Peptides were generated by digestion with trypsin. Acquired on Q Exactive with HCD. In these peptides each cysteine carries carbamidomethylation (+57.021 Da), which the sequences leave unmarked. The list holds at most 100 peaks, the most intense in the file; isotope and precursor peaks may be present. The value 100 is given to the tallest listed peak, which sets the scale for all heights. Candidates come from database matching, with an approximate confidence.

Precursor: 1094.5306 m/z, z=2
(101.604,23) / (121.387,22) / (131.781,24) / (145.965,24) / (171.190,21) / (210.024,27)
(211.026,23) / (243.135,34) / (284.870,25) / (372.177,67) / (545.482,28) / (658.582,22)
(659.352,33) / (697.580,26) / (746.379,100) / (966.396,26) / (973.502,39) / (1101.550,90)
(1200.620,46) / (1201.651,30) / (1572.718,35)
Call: IEEIMDQEVQNLSGGELQR (90%)
Molecular formula: C90H150N26O35S; Share of listed intensity explained: 53%; Bonds covered: 7 of 18; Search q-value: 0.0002
Peak assignments:
* 243.14 = b2
* 372.18 = b3
* 659.35 = y6
* 746.38 = y7
* 973.50 = y9
* 1101.55 = y10
* 1200.62 = y11